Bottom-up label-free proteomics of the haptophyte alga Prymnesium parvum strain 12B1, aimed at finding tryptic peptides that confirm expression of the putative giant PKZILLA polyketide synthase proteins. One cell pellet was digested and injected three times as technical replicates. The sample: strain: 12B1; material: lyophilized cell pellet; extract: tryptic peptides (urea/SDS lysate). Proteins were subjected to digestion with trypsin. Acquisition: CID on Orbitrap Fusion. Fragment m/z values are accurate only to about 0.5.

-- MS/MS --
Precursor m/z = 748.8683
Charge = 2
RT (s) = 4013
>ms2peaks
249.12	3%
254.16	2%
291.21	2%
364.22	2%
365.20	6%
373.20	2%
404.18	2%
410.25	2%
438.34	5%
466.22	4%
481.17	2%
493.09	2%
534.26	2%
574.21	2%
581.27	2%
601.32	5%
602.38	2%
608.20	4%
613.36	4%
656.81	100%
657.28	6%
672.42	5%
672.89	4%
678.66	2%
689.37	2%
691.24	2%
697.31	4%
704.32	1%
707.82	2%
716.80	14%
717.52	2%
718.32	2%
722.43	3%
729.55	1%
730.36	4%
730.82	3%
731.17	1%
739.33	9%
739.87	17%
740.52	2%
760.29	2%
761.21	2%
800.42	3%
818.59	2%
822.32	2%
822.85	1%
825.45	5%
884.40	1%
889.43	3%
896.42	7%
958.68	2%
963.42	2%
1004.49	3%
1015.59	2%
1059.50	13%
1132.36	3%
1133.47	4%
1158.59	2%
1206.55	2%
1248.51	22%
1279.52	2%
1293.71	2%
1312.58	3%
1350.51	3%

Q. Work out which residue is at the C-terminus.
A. Lysine, written K.

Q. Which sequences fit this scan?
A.
1. ALPGVYAQYDQSGK, very strong, 99%

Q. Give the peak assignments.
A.
291.21,y3
410.25,a5
438.34,b5
534.26,y5
601.32,b6
602.38,b6 isotope
656.81,y12 2+
672.42,b7
697.31,y6
739.87,precursor-H2O 2+
800.42,b8
825.45,y7
896.42,y8
963.42,b9
1059.50,y9
1206.55,b11
1312.58,y12
1350.51,b13

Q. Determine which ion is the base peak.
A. m/z 656.81 is labelled y12 2+, which refers to the last 12 residues (PGVYAQYDQSGK), charge 2+.

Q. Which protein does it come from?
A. RmlD-like substrate binding domain-containing protein (AB1Y20_014353, A0AB34IG50), residues 317 to 330.